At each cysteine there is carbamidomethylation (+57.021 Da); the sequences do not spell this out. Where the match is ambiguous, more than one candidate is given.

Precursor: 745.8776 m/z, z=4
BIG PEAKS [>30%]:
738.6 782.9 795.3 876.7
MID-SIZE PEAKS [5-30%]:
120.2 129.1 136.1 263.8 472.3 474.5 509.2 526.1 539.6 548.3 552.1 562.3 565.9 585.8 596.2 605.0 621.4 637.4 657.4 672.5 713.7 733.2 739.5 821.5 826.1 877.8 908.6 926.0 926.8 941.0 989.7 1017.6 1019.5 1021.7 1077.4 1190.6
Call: SANCLKNDNIVYIGDLIQKSEGEMLR
Conf.: high, 90%
Also possible: nothing close
Mods: only the fixed ones
Chemical formula: C126H210N36O43S2
Mass error: +0.6 ppm
Intensity explained: 52%
Bonds covered: 9 of 25
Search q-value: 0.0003
Residues the ladder does not order: S1-N9, G14-L16, Q18-K19, S20-G22, E23-R26
Fragment matches:
548.3  y4
821.5  y7
1077.4  y9
539.6  y9^2+
1190.6  y10
596.2  y10^2+
738.6  y13^2+
795.3  y14^2+
876.7  y15^2+
926.0  y16^2+
1017.6  b9
509.2  b9^2+
565.9  b10^2+
136.1  imm(Y)

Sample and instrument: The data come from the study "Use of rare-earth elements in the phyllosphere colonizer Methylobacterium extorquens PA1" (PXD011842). Derived from Methylorubrum extorquens PA1. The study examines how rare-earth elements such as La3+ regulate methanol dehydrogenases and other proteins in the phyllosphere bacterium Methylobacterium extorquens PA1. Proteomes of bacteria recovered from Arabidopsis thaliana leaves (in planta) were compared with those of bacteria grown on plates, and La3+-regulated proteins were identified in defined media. Sample details: strain: PA1; material: bacterial cells. Proteins were cut into peptides with trypsin. Tandem mass spectra were obtained on Orbitrap Fusion by means of HCD fragmentation. Fragments were measured at unit resolution, so match them within 0.5 m/z.